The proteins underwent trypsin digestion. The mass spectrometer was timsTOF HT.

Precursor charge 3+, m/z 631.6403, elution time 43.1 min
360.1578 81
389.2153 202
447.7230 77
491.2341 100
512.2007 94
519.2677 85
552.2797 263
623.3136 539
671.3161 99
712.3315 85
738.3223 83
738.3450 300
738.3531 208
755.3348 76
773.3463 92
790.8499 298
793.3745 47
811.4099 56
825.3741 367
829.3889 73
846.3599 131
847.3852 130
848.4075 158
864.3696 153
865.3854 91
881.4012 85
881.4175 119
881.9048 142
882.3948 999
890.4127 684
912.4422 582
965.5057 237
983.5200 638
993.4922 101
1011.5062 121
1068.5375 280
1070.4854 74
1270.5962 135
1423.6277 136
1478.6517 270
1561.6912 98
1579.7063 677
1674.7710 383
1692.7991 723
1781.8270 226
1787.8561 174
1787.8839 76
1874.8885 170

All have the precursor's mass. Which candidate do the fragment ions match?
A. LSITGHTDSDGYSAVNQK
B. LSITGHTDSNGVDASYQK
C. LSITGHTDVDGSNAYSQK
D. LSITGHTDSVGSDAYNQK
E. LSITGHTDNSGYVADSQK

LSITGHTDSVGSDAYNQK, listed as D. Ion types: b and y; matched: 7 for A, 6 for B, 4 for C, 16 for D and 4 for E.

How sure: 99%
Assignments: y3 at 389.2153, b9-H2O²⁺ at 447.7230, y9²⁺ at 491.2341, y4 at 552.2797, y5 at 623.3136, b14²⁺ at 671.3161, y6 at 738.3450, y7 at 825.3741, y8-H2O at 864.3696, y8-NH3 at 865.3854, y17-H2O²⁺ at 881.4012, y17-NH3²⁺ at 881.9048, y8 at 882.3948, y17²⁺ at 890.4127, b9 at 912.4422, a10 at 983.5200, b10-H2O at 993.4922, b10 at 1011.5062, b11 at 1068.5375, b13 at 1270.5962, y14 at 1478.6517, y15-H2O at 1561.6912, y15 at 1579.7063, y16-H2O at 1674.7710, y16 at 1692.7991